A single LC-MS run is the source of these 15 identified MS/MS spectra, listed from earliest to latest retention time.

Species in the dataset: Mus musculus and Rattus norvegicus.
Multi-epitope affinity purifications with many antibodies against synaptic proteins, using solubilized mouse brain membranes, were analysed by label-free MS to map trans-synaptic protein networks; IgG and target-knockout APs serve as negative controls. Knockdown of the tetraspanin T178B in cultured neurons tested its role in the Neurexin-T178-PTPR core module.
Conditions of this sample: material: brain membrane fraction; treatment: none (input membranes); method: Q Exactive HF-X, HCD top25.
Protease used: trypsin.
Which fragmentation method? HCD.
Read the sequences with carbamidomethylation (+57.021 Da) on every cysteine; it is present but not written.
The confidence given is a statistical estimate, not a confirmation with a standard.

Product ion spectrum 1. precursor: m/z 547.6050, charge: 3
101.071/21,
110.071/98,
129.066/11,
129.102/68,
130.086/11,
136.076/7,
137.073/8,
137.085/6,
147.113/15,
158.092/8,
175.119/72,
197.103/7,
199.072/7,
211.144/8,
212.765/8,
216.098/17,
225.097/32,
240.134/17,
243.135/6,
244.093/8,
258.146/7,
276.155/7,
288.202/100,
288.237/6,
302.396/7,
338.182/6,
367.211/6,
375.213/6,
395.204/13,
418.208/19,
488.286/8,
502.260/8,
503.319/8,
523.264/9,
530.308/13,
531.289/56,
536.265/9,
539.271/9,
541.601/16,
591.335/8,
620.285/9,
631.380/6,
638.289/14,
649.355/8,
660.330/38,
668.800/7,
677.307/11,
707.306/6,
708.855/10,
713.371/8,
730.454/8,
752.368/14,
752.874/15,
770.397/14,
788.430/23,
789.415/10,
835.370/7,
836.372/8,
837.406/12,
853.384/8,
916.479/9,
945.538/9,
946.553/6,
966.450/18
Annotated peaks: 175.119 -> y1 +R, 288.202 -> y2 +L, 531.289 -> y4 +QD, 660.330 -> y5 +E, 788.430 -> y6 +K, 916.479 -> y7 +Q, 502.260 -> y8^2 +S, 708.855 -> y12^2, 752.368 -> y13^2 +S, 225.097 -> b2 +HS, 395.204 -> b4 +GI, 523.264 -> b5 +Q, 638.289 -> b6 +D, 853.384 -> b8 +SQ, 677.307 -> b12^2, 158.092 -> y1-NH3, 620.285 -> b6-H2O, 707.306 -> b7-H2O, 835.370 -> b8-H2O, 668.800 -> b12-NH3^2, 197.103 -> a2, 367.211 -> a4, 541.601 -> precursor-H2O^3, 216.098 -> int. SQ, 240.134 -> int. KE-H2O, 244.093 -> int. QD, 258.146 -> int. KE, 101.071 -> imm(Q), 110.071 -> imm(H), 752.874 -> y13^2 13C
Sequences that fit:
1. HSGIQDSQKEQDLR: 99%
Modifications: none
Precursor mass error: +1.1 ppm
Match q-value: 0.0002

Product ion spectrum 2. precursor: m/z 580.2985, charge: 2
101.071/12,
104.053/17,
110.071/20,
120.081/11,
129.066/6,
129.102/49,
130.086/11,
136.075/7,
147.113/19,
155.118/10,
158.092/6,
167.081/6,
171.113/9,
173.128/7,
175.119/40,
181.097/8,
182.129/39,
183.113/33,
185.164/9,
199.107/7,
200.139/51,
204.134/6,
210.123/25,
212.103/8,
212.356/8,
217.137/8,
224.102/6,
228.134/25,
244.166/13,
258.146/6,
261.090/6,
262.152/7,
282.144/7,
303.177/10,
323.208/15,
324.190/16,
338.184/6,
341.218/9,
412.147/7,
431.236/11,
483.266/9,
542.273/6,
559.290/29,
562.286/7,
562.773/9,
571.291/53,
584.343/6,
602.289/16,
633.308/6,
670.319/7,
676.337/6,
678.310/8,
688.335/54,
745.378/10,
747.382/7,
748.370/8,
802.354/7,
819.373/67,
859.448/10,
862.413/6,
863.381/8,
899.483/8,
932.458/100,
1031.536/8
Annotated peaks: 175.119 -> y1 +R, 303.177 -> y2 +Q, 431.236 -> y3 +Q, 559.290 -> y4 +Q, 688.335 -> y5 +E, 819.373 -> y6 +M, 932.458 -> y7 +L, 1031.536 -> y8 +V, 228.134 -> b2 +QV, 341.218 -> b3 +L, 158.092 -> y1-NH3, 542.273 -> y4-NH3, 670.319 -> y5-H2O, 802.354 -> y6-NH3, 210.123 -> b2-H2O, 323.208 -> b3-H2O, 324.190 -> b3-NH3, 101.071 -> a1, 200.139 -> a2, 571.291 -> precursor-H2O^2, 261.090 -> int. ME, 104.053 -> imm(M)
Sequences that fit:
1. QVLMEQQQR: 99%
Modifications: none
Precursor mass error: +0.8 ppm
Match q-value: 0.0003

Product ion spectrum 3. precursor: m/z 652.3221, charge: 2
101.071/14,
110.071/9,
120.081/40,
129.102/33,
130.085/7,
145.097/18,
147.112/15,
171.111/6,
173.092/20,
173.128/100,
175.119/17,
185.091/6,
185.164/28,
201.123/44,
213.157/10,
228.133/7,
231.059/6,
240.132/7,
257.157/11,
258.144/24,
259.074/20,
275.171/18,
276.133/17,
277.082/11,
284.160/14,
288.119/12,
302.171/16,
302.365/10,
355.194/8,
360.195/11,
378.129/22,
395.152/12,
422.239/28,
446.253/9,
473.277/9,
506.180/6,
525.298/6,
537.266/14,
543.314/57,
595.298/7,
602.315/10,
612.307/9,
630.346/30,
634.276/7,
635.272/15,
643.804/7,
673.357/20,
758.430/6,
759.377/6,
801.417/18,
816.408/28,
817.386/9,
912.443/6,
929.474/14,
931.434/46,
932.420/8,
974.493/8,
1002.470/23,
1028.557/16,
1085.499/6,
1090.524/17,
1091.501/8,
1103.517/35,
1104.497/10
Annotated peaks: 147.112 -> y1 +K, 543.314 -> y5, 630.346 -> y6 +S, 816.408 -> y8 +GE, 931.434 -> y9 +D, 1002.470 -> y10 +A, 1103.517 -> y11 +T, 201.123 -> b2 +SI, 302.171 -> b3 +T, 129.102 -> y1-H2O, 130.085 -> y1-NH3, 525.298 -> y5-H2O, 1085.499 -> y11-H2O, 284.160 -> b3-H2O, 355.194 -> b4-H2O, 173.128 -> a2, 643.804 -> precursor-NH3^2, 145.097 -> int. TA-CO, 173.092 -> int. TA, 185.091 -> int. SP, 288.119 -> int. TAD
Sequences that fit:
1. SITADGESPPTTK: 99%
Modifications: none
Precursor mass error: -0.5 ppm
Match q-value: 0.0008

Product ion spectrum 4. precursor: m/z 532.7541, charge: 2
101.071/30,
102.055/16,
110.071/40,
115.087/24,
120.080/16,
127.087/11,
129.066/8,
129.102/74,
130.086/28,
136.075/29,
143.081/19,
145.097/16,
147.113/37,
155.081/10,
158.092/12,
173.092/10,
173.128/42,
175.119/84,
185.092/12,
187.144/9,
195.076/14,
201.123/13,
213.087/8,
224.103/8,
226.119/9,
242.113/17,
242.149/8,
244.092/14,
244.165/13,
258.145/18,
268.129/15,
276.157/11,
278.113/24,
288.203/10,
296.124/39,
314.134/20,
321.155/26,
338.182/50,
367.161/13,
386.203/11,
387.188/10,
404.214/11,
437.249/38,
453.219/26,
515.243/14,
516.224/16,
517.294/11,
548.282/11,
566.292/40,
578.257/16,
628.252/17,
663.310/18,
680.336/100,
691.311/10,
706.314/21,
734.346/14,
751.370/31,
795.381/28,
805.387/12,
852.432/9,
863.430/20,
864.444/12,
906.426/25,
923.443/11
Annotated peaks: 175.119 -> y1 +R, 338.182 -> y2 +Y, 437.249 -> y3 +V, 566.292 -> y4 +E, 680.336 -> y5 +N, 751.370 -> y6 +A, 213.087 -> b2 +[Gln->pyro-Glu]-QT, 314.134 -> b3 +T, 628.252 -> b6 +ANE, 158.092 -> y1-NH3, 321.155 -> y2-NH3, 548.282 -> y4-H2O, 663.310 -> y5-NH3, 734.346 -> y6-NH3, 195.076 -> b2-H2O, 296.124 -> b3-H2O, 367.161 -> b4-H2O, 185.092 -> a2, 145.097 -> int. TA-CO, 155.081 -> int. TA-H2O, 173.092 -> int. TA, 244.092 -> int. NE, 101.071 -> imm(Q), 102.055 -> imm(E), 136.075 -> imm(Y)
Sequences that fit:
1. [Gln->pyro-Glu]-QTTANEVYR: 99%
Modifications: cyclisation to pyroglutamate on the N-terminus
Precursor mass error: +0.2 ppm
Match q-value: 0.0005

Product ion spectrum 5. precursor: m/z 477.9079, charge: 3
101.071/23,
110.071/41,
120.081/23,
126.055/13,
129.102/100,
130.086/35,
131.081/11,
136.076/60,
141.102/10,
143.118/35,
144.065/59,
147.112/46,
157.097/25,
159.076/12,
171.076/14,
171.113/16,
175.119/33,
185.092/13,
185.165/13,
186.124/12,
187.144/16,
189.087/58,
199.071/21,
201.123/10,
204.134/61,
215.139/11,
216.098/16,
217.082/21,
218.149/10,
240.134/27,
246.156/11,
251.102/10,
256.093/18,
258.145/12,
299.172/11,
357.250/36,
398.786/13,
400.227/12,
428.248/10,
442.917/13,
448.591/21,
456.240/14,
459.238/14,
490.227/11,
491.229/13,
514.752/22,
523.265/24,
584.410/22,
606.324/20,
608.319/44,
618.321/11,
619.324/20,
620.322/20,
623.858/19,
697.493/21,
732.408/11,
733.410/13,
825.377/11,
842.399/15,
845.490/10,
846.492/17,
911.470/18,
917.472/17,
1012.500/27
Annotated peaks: 147.112 -> y1 +K, 204.134 -> y2 +G, 917.472 -> y8, 459.238 -> y8^2, 523.265 -> y9^2 +Q, 608.319 -> y11^2 +GI, 217.082 -> b2 +DT, 129.102 -> y1-H2O, 130.086 -> y1-NH3, 186.124 -> y2-H2O, 514.752 -> y9-NH3^2, 199.071 -> b2-H2O, 256.093 -> b3-H2O, 189.087 -> a2, 299.172 -> int. GIQ, 456.240 -> int. IQVD, 101.071 -> imm(Q)
Sequences that fit:
1. DTGIQVDRDLDGK: 90%
Modifications: none
Precursor mass error: +1.2 ppm
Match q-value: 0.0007
Likely also present: GTVIKVPLK, 2+, precursor 477.82. Ions: 159.076 -> b2, 258.145 -> b3, 357.250 -> y3, 584.410 -> y5, 697.493 -> y6

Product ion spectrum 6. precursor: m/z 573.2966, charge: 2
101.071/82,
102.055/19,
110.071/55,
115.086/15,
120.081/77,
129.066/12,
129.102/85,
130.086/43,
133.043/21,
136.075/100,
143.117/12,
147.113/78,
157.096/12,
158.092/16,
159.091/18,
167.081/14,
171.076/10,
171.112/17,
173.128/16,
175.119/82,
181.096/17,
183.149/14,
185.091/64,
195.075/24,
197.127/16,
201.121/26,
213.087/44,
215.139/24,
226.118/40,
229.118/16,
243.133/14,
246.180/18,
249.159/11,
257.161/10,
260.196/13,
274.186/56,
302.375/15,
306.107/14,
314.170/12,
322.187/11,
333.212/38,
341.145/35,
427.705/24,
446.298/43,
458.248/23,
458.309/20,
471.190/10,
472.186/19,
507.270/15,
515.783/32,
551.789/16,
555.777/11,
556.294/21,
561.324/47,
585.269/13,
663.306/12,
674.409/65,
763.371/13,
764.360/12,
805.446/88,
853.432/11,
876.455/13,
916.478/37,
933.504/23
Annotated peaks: 147.113 -> y1 +K, 246.180 -> y2 +V, 333.212 -> y3 +S, 446.298 -> y4 +I, 561.324 -> y5 +D, 674.409 -> y6 +I, 805.446 -> y7 +M, 933.504 -> y8 +Q, 515.783 -> y9^2 +P, 213.087 -> b2 +DP, 341.145 -> b3 +Q, 472.186 -> b4 +M, 585.269 -> b5 +I, 129.102 -> y1-H2O, 130.086 -> y1-NH3, 916.478 -> y8-NH3, 458.248 -> y8-H2O^2, 507.270 -> y9-NH3^2, 195.075 -> b2-H2O, 185.091 -> a2, 101.071 -> imm(Q)
Sequences that fit:
1. DPQMIDISVK: 99%
Modifications: none
Precursor mass error: -1.0 ppm
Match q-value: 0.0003

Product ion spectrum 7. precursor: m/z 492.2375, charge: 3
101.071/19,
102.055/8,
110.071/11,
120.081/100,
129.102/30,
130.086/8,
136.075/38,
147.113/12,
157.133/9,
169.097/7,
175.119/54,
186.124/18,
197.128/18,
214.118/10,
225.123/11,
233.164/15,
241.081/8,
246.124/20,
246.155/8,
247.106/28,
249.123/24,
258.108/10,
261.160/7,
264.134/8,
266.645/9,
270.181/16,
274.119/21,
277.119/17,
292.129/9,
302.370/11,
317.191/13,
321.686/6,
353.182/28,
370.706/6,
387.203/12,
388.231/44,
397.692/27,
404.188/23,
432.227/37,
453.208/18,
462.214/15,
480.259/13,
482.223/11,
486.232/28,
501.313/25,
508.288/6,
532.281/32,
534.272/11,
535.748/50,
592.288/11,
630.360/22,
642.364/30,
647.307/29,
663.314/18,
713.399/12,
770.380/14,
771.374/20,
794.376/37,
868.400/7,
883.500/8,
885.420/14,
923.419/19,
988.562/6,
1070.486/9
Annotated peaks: 175.119 -> y1 +R, 404.188 -> y3 +ND, 532.281 -> y4 +K, 266.645 -> y4^2, 647.307 -> y5 +D, 794.376 -> y6 +F, 397.692 -> y6^2, 923.419 -> y7 +E, 462.214 -> y7^2, 1070.486 -> y8 +F, 535.748 -> y8^2, 592.288 -> y9^2 +I, 292.129 -> b2 +QY, 453.208 -> y7-H2O^2, 274.119 -> b2-H2O, 387.203 -> b3-H2O, 534.272 -> b4-H2O, 663.314 -> b5-H2O, 101.071 -> a1, 264.134 -> a2, 486.232 -> precursor-H2O^3, 233.164 -> int. IF-CO, 249.123 -> int. FE-CO, 261.160 -> int. IF, 277.119 -> int. FE, 102.055 -> imm(E), 120.081 -> imm(F), 136.075 -> imm(Y)
Sequences that fit:
1. QYIFEFDKNDR: 99%
Modifications: none
Precursor mass error: +1.2 ppm
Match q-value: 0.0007
Likely also present: VGLAPLPGMK, 2+, precursor 491.79. Ions: 147.113 -> y1, 270.181 -> b3, 432.227 -> y4, 642.364 -> y6, 713.399 -> y7, 883.500 -> y9

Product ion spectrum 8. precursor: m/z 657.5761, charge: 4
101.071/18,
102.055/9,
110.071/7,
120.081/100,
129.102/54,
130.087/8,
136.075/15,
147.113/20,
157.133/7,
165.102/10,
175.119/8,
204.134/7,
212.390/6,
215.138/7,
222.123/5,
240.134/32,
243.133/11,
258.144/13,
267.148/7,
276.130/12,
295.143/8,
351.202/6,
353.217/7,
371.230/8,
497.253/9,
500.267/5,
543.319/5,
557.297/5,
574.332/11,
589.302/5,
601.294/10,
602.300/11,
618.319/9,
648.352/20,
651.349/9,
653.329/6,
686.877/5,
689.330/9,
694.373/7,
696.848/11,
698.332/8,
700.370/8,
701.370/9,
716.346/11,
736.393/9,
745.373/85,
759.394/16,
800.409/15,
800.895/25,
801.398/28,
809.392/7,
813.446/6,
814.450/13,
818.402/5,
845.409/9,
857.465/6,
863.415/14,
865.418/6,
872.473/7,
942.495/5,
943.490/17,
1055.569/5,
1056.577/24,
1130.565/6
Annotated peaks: 147.113 -> y1 +K, 589.302 -> y10^2, 653.329 -> y11^2 +Q, 696.848 -> y12^2 +S, 745.373 -> y13^2 +P, 497.253 -> y13^3, 809.392 -> y14^2 +Q, 258.144 -> b2 +EK, 716.346 -> b6, 863.415 -> b7 +F, 129.102 -> y1-H2O, 130.087 -> y1-NH3, 800.409 -> y14-H2O^2, 800.895 -> y14-NH3^2, 240.134 -> b2-H2O, 698.332 -> b6-H2O, 845.409 -> b7-H2O, 102.055 -> a1, 215.138 -> int. EI-CO, 243.133 -> int. EI, 267.148 -> int. FF-CO, 276.130 -> int. FQ, 295.143 -> int. FF, 689.330 -> int. PSQGYR, 101.071 -> imm(Q), 120.081 -> imm(F), 136.075 -> imm(Y), 801.398 -> y14-NH3^2 13C
Sequences that fit:
1. EKESEIFFQPSQGYRPPPFSEK: 90%
Modifications: none
Precursor mass error: +1.9 ppm
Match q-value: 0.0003

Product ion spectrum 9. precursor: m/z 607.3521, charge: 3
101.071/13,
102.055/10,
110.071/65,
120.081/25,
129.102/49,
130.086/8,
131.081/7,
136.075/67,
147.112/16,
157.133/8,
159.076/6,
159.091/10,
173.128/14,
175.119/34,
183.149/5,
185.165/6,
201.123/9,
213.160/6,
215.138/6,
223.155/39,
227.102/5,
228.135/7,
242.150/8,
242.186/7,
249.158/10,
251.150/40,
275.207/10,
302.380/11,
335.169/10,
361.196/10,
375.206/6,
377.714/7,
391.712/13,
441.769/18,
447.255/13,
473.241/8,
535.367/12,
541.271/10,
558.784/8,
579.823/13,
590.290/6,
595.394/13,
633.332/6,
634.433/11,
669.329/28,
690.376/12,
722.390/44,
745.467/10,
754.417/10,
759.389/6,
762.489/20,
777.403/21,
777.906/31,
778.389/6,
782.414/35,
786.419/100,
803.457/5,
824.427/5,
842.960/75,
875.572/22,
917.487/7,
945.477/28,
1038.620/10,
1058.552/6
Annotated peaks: 147.112 -> y1 +K, 275.207 -> y2 +K, 535.367 -> y4 +FL, 634.433 -> y5 +V, 762.489 -> y6 +Q, 875.572 -> y7 +I, 1038.620 -> y8 +Y, 159.076 -> b2 +GT, 541.271 -> b5 +RPE, 669.329 -> b6 +Q, 335.169 -> b6^2, 782.414 -> b7 +L, 391.712 -> b7^2, 945.477 -> b8 +Y, 473.241 -> b8^2, 1058.552 -> b9 +I, 129.102 -> y1-H2O, 130.086 -> y1-NH3, 745.467 -> y6-NH3, 131.081 -> a2, 754.417 -> a7, 917.487 -> a8, 375.206 -> int. QVF, 101.071 -> imm(Q), 102.055 -> imm(E), 120.081 -> imm(F), 136.075 -> imm(Y)
Sequences that fit:
1. GTRPEQLYIQVFLKK: 99%
Modifications: none
Precursor mass error: -0.6 ppm
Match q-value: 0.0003

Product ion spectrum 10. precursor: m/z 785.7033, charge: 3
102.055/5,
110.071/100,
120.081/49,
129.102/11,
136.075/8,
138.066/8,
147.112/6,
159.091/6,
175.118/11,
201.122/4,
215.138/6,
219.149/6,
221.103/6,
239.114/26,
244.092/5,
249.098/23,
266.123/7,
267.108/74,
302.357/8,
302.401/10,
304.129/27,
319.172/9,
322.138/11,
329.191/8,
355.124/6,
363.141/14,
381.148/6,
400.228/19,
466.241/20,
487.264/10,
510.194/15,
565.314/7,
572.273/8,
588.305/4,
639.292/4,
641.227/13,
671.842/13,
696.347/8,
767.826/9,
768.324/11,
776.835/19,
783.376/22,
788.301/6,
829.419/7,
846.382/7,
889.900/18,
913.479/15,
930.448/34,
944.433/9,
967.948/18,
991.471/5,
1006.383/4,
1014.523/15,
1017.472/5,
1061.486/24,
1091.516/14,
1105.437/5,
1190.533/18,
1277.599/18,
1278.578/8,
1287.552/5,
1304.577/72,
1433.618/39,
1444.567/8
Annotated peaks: 175.118 -> y1 +R, 329.191 -> y3 +PG, 400.228 -> y4 +A, 572.273 -> y6 +GD, 829.419 -> y8 +EK, 944.433 -> y9 +D, 1091.516 -> y10 +F, 1277.599 -> y11 +W, 639.292 -> y11^2, 846.382 -> y15^2, 889.900 -> y16^2 +S, 967.948 -> y18^2 +GV, 1017.472 -> y19^2 +V, 322.138 -> b3 +SSF, 930.448 -> y17-H2O^2, 304.129 -> b3-H2O, 244.092 -> int. GDA, 102.055 -> imm(E), 120.081 -> imm(F), 159.091 -> imm(W)
Sequences that fit:
1. SSFVGVSGEEVWFDEKGDAPGR: 99%
Modifications: none
Precursor mass error: +2.8 ppm
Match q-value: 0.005
Likely also present: HENEMFSMVFSGR, 2+, precursor 785.85. Ions: 267.108 -> b2, 319.172 -> y3, 381.148 -> b3, 466.241 -> y4, 510.194 -> b4, 565.314 -> y5, 641.227 -> b5, 696.347 -> y6, 783.376 -> y7, 788.301 -> b6, 1006.383 -> b8, 1061.486 -> y9, 1105.437 -> b9, 1190.533 -> y10, 1304.577 -> y11, 1433.618 -> y12

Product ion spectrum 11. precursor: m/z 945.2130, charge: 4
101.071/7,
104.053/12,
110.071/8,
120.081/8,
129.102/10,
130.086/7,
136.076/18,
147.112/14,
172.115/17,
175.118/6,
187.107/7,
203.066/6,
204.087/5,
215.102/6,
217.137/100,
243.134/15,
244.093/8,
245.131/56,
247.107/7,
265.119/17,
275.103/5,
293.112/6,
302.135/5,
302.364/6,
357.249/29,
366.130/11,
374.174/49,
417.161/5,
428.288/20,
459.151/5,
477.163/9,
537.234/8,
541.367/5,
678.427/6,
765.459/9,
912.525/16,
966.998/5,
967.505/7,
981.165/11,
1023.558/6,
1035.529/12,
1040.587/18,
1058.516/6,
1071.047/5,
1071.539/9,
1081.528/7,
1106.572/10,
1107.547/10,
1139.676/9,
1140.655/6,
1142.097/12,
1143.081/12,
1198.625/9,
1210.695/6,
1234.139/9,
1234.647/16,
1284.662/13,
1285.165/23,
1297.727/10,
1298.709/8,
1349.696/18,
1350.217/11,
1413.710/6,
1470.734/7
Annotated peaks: 147.112 -> y1 +K, 357.249 -> y3 +PL, 428.288 -> y4 +A, 541.367 -> y5 +I, 678.427 -> y6 +H, 765.459 -> y7 +S, 912.525 -> y8 +F, 1040.587 -> y9 +Q, 1210.695 -> y11 +AV, 1297.727 -> y12 +S, 966.998 -> y18^2, 1035.529 -> y19^2 +H, 1071.047 -> y20^2 +A, 1106.572 -> y21^2 +A, 1142.097 -> y22^2 +A, 1198.625 -> y23^2 +L, 1234.139 -> y24^2 +A, 1284.662 -> y25^2 +T, 1470.734 -> y28^2 +DQE, 245.131 -> b2 +ML, 374.174 -> b3 +E, 537.234 -> b4 +Y, 129.102 -> y1-H2O, 130.086 -> y1-NH3, 1023.558 -> y9-NH3, 217.137 -> a2, 187.107 -> int. DV-CO, 203.066 -> int. SD, 215.102 -> int. DV, 243.134 -> int. LE, 244.093 -> int. DQ, 265.119 -> int. EY-CO, 275.103 -> int. EY-H2O, 293.112 -> int. EY, 302.135 -> int. SDV, 366.130 -> int. YSD, 417.161 -> int. SDVD, 101.071 -> imm(Q), 104.053 -> imm(M), 110.071 -> imm(H), 120.081 -> imm(F), 136.076 -> imm(Y), 967.505 -> y18^2 13C, 1071.539 -> y20^2 13C, 1234.647 -> y24^2 13C, 1285.165 -> y25^2 13C, 1298.709 -> y12 13C
Sequences that fit:
1. MLEYSDVDQETALAAAHGFTGCLSAVQFSHIAPLK: 99%
Modifications: only the fixed ones
Precursor mass error: +1.3 ppm
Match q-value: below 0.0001

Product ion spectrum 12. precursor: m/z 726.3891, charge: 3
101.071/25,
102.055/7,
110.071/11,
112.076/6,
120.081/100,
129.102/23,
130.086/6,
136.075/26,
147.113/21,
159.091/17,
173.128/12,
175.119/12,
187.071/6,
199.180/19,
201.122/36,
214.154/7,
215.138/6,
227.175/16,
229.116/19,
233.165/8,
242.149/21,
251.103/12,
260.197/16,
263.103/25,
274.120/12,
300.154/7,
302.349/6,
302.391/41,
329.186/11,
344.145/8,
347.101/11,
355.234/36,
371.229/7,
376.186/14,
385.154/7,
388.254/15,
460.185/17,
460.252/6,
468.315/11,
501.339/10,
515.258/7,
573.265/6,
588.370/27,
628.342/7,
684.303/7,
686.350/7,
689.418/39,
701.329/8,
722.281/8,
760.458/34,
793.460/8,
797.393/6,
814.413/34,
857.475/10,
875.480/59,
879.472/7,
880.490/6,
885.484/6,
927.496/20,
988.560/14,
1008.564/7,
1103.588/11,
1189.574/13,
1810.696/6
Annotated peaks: 147.113 -> y1 +K, 260.197 -> y2 +L, 388.254 -> y3 +Q, 501.339 -> y4 +L, 588.370 -> y5 +S, 689.418 -> y6 +T, 760.458 -> y7 +A, 875.480 -> y8 +D, 988.560 -> y9 +L, 1103.588 -> y10 +D, 227.175 -> b2 +IL, 355.234 -> b3 +Q, 468.315 -> b4 +L, 628.342 -> b5 +C, 814.413 -> b7 +GE, 927.496 -> b8 +L, 129.102 -> y1-H2O, 130.086 -> y1-NH3, 371.229 -> y3-NH3, 857.475 -> y8-H2O, 199.180 -> a2, 173.128 -> int. SL-CO, 187.071 -> int. GE, 201.122 -> int. SL, 214.154 -> int. LQ-CO, 229.116 -> int. DL, 242.149 -> int. LQ, 263.103 -> int. FD, 274.120 -> int. LC, 300.154 -> int. GEL, 329.186 -> int. SLQ, 344.145 -> int. DLD, 347.101 -> int. CGE, 376.186 -> int. LFD, 460.185 -> int. LCGE, 515.258 -> int. LQLC, 101.071 -> imm(Q), 102.055 -> imm(E), 120.081 -> imm(F)
Sequences that fit:
1. ILQLCGELFDLDATSLQLK: 99%
Modifications: only the fixed ones
Precursor mass error: +0.2 ppm
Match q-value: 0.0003

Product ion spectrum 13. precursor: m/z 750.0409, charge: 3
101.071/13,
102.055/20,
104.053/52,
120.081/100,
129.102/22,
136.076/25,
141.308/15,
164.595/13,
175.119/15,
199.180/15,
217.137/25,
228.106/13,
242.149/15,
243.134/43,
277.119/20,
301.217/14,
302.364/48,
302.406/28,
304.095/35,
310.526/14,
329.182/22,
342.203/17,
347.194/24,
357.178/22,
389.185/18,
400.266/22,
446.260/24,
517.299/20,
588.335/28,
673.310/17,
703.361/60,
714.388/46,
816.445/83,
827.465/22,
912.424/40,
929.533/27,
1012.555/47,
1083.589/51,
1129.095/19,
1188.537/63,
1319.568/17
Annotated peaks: 347.194 -> y3 +EAK, 446.260 -> y4 +V, 517.299 -> y5 +A, 588.335 -> y6 +A, 703.361 -> y7 +D, 816.445 -> y8 +L, 929.533 -> y9 +I, 912.424 -> b9, 1188.537 -> b11 +FE, 1319.568 -> b12 +M, 129.102 -> y1-H2O, 329.182 -> y3-H2O, 242.149 -> int. AAV, 277.119 -> int. EF, 342.203 -> int. ILD, 357.178 -> int. DAAV, 102.055 -> imm(E), 104.053 -> imm(M), 120.081 -> imm(F)
Sequences that fit:
1. IPGEVEASEFEMILDAAVEAK: 90%
Modifications: none
Precursor mass error: +1.2 ppm
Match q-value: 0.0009

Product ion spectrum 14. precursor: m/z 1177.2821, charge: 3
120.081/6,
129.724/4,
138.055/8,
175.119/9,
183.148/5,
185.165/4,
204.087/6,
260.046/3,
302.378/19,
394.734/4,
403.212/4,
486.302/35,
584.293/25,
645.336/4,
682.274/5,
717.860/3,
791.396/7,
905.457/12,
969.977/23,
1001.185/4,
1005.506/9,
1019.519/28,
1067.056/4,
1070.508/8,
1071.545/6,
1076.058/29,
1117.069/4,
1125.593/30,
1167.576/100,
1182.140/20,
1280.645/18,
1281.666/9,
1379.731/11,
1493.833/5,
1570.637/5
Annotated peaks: 175.119 -> y1 +R, 486.302 -> y4 +PTI, 1070.508 -> y9, 1167.576 -> y10 +P, 584.293 -> y10^2, 1280.645 -> y11 +L, 1379.731 -> y12 +V, 717.860 -> b13^2, 791.396 -> b14^2 +F, 905.457 -> b16^2 +LD, 969.977 -> b17^2 +E, 1019.519 -> b18^2 +V, 1076.058 -> b19^2 +I, 1125.593 -> b20^2 +V, 1182.140 -> b21^2 +L, 1067.056 -> b19-H2O^2, 1117.069 -> b20-NH3^2, 682.274 -> int. PPGEWD, 120.081 -> imm(F), 1281.666 -> y11 13C
Sequences that fit:
1. AKDRHDLIAGIDEFLDEVIVLPPGEWDPTIR: 90%
Modifications: none
Precursor mass error: -0.2 ppm
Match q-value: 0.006

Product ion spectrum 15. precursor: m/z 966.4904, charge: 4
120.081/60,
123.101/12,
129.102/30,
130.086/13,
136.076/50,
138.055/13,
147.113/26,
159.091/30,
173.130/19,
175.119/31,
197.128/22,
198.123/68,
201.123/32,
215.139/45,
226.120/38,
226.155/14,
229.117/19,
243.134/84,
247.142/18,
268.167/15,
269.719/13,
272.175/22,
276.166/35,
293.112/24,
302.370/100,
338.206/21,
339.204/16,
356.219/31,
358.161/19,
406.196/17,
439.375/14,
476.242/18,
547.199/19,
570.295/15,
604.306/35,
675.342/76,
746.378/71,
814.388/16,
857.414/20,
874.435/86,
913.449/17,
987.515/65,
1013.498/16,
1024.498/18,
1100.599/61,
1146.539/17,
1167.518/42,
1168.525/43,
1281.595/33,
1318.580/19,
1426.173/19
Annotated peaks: 175.119 -> y1 +R, 276.166 -> y2 +T, 476.242 -> y4 +EA, 604.306 -> y5 +Q, 675.342 -> y6 +A, 746.378 -> y7 +A, 874.435 -> y8 +Q, 987.515 -> y9 +L, 1100.599 -> y10 +L, 243.134 -> b2 +EL, 356.219 -> b3 +I, 857.414 -> y8-NH3, 1146.539 -> y21-NH3^2, 338.206 -> b3-H2O, 215.139 -> a2, 173.130 -> int. LS-CO, 201.123 -> int. LS, 136.076 -> imm(Y), 159.091 -> imm(W)
Sequences that fit:
1. ELIVDAEDTWIRLEGLSENTDYTVLLQAAQEATR: 90%
Modifications: none
Precursor mass error: +1.4 ppm
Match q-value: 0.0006